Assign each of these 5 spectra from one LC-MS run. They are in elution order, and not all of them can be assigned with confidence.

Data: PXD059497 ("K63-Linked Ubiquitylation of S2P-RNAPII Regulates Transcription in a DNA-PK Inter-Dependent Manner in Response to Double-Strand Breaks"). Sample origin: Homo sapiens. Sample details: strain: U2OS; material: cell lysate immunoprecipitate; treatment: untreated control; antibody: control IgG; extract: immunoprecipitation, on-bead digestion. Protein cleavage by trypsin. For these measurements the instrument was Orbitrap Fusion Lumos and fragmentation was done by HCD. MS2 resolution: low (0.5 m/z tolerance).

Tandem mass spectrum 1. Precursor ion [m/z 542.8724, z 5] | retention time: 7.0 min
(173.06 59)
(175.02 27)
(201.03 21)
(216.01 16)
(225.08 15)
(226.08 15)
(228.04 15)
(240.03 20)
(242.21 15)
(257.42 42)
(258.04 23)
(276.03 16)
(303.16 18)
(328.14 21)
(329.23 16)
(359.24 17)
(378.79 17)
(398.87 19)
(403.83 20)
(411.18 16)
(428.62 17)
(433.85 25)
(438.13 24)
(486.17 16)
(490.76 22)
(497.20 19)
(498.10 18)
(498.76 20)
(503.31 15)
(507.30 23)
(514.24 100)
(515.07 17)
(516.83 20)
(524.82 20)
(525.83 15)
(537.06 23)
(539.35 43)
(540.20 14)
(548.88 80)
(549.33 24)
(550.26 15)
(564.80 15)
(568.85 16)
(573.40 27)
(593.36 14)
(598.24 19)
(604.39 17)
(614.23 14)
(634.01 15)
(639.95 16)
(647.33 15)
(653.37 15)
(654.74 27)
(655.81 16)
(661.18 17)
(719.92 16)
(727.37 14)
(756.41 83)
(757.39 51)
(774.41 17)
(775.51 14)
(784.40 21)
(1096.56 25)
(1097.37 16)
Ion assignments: y2 +EK 276.03 | y10^2 548.88 | b4 514.24 | b7 +VGG 727.37 | b8 +G 784.40 | b4-NH3 497.20 | b6-NH3 653.37 | a8 756.41 | a2 or b4^2 257.42 | y10 or b22^2 1096.56 | parent-H2O^5 539.35 | b4 isotope 515.07
Call: QRNDVGGGGSESQELVPRPGGNNKEK isolated at M+1, high
Formula: C109H181N39O42
Share of listed intensity explained: 32%
Backbone bonds with an ion: 5 of 25
From protein: Smad nuclear-interacting protein 1 (SNIP1, Q8TAD8)
Residues the ladder does not order: Q1-D4, V5-G7, G9-V16, P17-K24, E25-K26

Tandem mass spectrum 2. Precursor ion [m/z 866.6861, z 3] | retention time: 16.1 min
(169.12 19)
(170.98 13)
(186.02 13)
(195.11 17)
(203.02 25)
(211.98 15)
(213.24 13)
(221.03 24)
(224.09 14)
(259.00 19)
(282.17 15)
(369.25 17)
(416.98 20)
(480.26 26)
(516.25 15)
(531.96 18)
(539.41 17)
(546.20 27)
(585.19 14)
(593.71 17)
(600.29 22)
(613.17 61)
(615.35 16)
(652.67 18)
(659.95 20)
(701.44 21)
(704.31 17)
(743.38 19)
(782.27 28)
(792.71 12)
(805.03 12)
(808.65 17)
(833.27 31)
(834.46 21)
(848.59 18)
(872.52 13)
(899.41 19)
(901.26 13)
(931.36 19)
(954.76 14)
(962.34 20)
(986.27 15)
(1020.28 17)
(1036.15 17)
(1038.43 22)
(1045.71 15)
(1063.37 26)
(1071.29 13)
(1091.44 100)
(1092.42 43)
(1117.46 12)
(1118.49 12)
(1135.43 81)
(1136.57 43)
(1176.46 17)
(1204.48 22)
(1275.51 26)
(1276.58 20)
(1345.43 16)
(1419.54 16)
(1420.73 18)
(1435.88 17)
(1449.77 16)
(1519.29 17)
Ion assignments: y2 +SD 221.03 | y12 1135.43 | b6 704.31 | b7 +E 833.27 | b8 +E 962.34 | b9 +E 1091.44 | b9^2 546.20 | b10 +L 1204.48 | b11 +A 1275.51 | b21^2 1117.46 | y2-H2O 203.02 | a9 1063.37 | a10 1176.46 | y11 or b19^2 1038.43 | b7 isotope 834.46 | b9 isotope 1092.42 | y12 isotope 1136.57 | b11 isotope 1276.58
Call: RSEDSEEEELASTPPSSEDSASGSD, high
Formula: C100H156N28O53
Precursor mass error: -0.3 ppm
Share of listed intensity explained: 41%
Backbone bonds with an ion: 9 of 24
From protein: FACT complex subunit SSRP1 (SSRP1, Q08945)
Residues the ladder does not order: R1-E6, S12-T13, P14-A21, S22-G23, S24-D25

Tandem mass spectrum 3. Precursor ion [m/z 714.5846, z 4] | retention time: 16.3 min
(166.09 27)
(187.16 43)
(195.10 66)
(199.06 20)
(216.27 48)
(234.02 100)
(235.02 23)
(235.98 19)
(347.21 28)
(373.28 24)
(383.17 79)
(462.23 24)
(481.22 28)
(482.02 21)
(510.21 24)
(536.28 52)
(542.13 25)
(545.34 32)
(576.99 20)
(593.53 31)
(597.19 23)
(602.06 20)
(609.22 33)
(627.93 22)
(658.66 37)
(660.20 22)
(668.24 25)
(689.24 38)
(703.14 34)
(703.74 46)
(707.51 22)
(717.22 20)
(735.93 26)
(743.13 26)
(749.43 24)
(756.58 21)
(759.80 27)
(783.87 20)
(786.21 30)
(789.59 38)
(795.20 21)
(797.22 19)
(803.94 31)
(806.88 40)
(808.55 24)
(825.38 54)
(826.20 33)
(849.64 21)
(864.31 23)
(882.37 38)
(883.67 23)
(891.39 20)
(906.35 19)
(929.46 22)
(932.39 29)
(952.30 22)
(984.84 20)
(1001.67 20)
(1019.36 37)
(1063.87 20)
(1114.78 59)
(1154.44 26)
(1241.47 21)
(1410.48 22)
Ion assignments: y2 +SK 234.02 | y3 +I 347.21 | y8 882.37 | y9 +H 1019.36 | y9^2 510.21 | y13^2 703.74 | y15^2 +ED 825.38 | y17^2 +DV 932.39 | b2 +HG 195.10 | b4 +ST 383.17 | b8 749.43 | b13^2 668.24 | b16^3 +DSS 542.13 | b22^3 789.59 | y8-H2O 864.31 | b5-H2O 462.23 | b15-H2O^2 759.80
Call: HGSTPPGDNKDVEDSSVIHYDDAAISK isolated at M+1, very high
Formula: C120H184N34O47
Share of listed intensity explained: 35%
Backbone bonds with an ion: 13 of 26
From protein: Chromodomain-helicase-DNA-binding protein 5 (CHD5, Q8TDI0)
Residues the ladder does not order: H1-G2, S3-T4, P5-D8, N9-K10, D11-V12, V17-I18, Y20-D22, S26-K27

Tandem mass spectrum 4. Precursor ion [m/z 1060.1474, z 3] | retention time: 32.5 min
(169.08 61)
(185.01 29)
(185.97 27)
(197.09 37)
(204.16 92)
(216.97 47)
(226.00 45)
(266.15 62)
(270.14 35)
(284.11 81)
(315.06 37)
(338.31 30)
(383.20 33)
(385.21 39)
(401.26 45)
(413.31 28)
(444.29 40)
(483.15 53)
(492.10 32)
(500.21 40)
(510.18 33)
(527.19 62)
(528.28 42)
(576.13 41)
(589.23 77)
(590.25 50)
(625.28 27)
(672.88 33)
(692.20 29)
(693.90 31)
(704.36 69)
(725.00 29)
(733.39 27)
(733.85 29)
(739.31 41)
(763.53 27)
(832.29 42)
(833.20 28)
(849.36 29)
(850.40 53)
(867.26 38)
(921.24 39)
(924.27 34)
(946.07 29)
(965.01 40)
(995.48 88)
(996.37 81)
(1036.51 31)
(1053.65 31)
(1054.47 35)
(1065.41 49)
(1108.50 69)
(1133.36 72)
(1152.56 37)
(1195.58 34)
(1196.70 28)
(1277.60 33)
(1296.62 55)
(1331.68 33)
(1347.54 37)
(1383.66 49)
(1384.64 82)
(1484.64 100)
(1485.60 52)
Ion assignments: y2 +GK 204.16 | y5 +KQE 589.23 | y6 +D 704.36 | y7 +Q 832.29 | y8 +Y 995.48 | y9 +L 1108.50 | y10 +S 1195.58 | y11 +T 1296.62 | y12 +S 1383.66 | y12^2 692.20 | y13 +T 1484.64 | y23^2 1277.60 | b4 401.26 | b9^2 483.15 | b13 1347.54 | b4-H2O 383.20 | b8-H3PO4 739.31 | b15-H3PO4^2 733.39 | b17-H3PO4^2 849.36 | b11-H3PO4^2 or b6-H3PO4 527.19 | b6 or b13-H3PO4^2 625.28 | parent-H2O^3 1054.47 | y7 isotope 833.20 | y10 isotope 1196.70 | y13 isotope 1485.60
Call: SGKQGS(ph)PDQVSPVSEMTSTSLYQDKQEGK, high or S(ph)GKQGSPDQVSPVSEMTSTSLYQDKQEGK, very low
The peaks do not settle the modification site.
Formula: C128H209N36O54PS
Precursor mass error: +1.0 ppm
Share of listed intensity explained: 43%
Backbone bonds with an ion: 14 of 28
From protein: Microtubule-associated protein 1B (MAP1B, P46821)
Residues the ladder does not order: S1-Q4, G5-S6, P7-Q9, V10-V13, S14-M16, K25-E27, G28-K29

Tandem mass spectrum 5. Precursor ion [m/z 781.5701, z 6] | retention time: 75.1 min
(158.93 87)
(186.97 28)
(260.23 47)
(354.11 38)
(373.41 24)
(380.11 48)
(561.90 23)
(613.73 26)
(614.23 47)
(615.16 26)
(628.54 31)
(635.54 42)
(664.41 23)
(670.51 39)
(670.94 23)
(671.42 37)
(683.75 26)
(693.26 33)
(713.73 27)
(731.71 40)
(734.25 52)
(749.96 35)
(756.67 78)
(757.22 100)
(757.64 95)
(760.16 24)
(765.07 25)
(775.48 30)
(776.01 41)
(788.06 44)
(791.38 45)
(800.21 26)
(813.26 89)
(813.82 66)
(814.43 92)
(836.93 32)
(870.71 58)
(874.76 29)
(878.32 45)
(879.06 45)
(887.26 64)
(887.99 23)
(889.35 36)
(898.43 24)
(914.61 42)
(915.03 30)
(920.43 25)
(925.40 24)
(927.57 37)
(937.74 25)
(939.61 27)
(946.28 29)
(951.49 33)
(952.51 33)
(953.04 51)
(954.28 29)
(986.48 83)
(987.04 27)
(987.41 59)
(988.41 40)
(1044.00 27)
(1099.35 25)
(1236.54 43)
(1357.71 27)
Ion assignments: y2 +IK 260.23 | y3 +L 373.41 | y3^2 186.97 | y5 +QL 614.23 | y7 +TV 814.43 | y17^2 953.04 | y24^3 887.26 | y25^3 +V 920.43 | b3 +EIH 380.11 | b7 925.40 | b12^2 756.67 | b13^2 +I 813.26 | imm(W) 158.93
Call: EIHQFNRDVEDEILWVGERMPLATSTDHGHNLQTVQLLIK isolated at M+2, moderate or EIHQFN(deam)RDVEDEILWVGERMPLATSTDHGHNLQTVQLLIK isolated at M+1, very low
A deamidated peptide is hard to tell from a heavier isotope of the unmodified one.
From protein: Spectrin beta chain, non-erythrocytic 1 (SPTBN1, Q01082)